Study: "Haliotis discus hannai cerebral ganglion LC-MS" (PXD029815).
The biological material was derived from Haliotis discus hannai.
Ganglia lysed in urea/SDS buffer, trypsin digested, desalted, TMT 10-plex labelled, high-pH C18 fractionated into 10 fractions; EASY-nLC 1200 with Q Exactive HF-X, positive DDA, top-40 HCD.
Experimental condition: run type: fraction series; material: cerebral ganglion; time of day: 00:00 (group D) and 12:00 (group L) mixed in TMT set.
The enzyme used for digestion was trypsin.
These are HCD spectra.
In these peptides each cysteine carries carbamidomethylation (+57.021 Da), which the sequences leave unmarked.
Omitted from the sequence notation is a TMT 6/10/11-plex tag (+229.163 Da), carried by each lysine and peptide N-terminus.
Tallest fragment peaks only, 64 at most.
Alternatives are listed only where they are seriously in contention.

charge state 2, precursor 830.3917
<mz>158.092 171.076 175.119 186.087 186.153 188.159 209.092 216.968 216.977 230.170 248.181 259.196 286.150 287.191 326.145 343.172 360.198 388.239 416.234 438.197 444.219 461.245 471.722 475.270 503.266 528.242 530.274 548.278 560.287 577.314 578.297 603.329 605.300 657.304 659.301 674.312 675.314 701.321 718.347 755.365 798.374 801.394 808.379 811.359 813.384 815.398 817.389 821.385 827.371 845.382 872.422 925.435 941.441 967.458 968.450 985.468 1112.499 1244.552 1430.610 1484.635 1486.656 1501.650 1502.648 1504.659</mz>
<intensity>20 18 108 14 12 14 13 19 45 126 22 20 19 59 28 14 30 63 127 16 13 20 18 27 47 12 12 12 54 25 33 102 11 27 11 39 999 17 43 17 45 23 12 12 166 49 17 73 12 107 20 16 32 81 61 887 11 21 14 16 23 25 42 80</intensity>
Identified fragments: y1 +R 175.119, y3 +GQ 360.198, y4 +T 461.245, y5 +S 548.278, y6 +G 605.300, y7 +P[+15.9949] 718.347, y8 +P 815.398, y9 +G 872.422, y10 +P[+15.9949] 985.468, y13 +SGD 1244.552, b1 +G 287.191, b2 +E 416.234, b3 +S 503.266, b4 +G 560.287, b5 +D 675.314, b7 +P[+15.9949]G 845.382, b10 +PP[+15.9949]G 1112.499, y1-NH3 158.092, y2-NH3 286.150, y3-NH3 343.172, y4-NH3 444.219, y7-NH3 701.321, y8-NH3 798.374, y10-H2O 967.458, y10-NH3 968.450, b5-H2O 657.304, b7-H2O 827.371, a1 259.196, a2 388.239, a3 475.270, a7 817.389, precursor-H2O(2+) 821.385, internal P[+15.9949]G 171.076, internal GQ 186.087, internal P[+15.9949]GPP[+15.9949]G 438.197, tag ion 230.170
Peptide call: GESGDP[+15.9949]GPP[+15.9949]GSTGQR (very likely, 90%)
Chemical formula: C63[13C]4H107N20[15N]O28; Calculated monoisotopic mass: 1658.7699 Da; Explained intensity: 79%; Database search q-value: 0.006; Protein match: Type I collagen (A0A3G1ZIU1); Location: 142-156; Neutral mass: 1658.769 Da; Residues whose order the peaks leave open: G13-Q14